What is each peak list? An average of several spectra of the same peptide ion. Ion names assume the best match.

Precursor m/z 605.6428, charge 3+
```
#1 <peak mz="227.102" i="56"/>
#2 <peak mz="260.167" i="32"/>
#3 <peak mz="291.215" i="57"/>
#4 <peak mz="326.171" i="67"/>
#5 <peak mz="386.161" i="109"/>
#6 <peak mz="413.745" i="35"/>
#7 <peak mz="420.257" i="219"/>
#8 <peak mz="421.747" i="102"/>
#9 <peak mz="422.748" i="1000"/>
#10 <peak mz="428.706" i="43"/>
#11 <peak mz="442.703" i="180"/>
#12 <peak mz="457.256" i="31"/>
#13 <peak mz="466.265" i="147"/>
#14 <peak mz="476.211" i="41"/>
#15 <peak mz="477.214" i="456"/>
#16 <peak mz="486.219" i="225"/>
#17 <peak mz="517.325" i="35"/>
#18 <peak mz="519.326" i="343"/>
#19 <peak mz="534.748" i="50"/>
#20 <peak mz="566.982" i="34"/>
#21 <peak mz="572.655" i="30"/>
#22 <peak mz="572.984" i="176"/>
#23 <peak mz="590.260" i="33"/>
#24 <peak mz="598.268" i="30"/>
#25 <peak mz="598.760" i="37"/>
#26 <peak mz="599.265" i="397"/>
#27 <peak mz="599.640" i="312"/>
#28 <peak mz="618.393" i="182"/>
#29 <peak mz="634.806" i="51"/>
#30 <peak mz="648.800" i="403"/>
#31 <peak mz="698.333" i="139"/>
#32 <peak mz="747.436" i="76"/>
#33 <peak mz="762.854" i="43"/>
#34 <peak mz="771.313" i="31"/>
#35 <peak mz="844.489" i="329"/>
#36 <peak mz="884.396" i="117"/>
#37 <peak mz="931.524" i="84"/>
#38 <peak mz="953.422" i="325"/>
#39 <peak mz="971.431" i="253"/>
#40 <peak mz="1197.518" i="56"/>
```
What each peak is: int. PE (227.10); y3(2+) (260.17); y1 (291.22); int. PEV (326.17); b5(2+) (386.16); y6-H2O(2+) (413.75); y2 (420.26); y6(2+) (422.75); b6(2+) (442.70); y7(2+) (466.27); b7-H2O(2+) (477.21); b7(2+) (486.22); y3 (519.33); b8(2+) (534.75); p-H3PO4(3+) (572.98); b9-H2O(2+) (590.26); b9(2+) (599.27); p-H2O(3+) (599.64); y4 (618.39); b10(2+) (648.80); b11(2+) (698.33); y5 (747.44); b12(2+) (762.85); b5 (771.31); y6 (844.49); b6 (884.40); y7 (931.52); b7-H2O (953.42); b7 (971.43); b9 (1197.52)
Sequence: (itraq4)-RSS(ph)SELSPEVVEK(itraq4), low, 40% or (itraq4)-RSSS(ph)ELSPEVVEK(itraq4), very low, 30% or (itraq4)-RS(ph)SSELSPEVVEK(itraq4), very low, 30%
The doubt is over which residue is modified.
From protein: Serine/arginine repetitive matrix protein 2 (Srrm2, Q8BTI8)
Protein positions: 1337-1349
Organism: Mus musculus

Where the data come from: The biological material was derived from Mus musculus. Spectra were acquired by HCD fragmentation.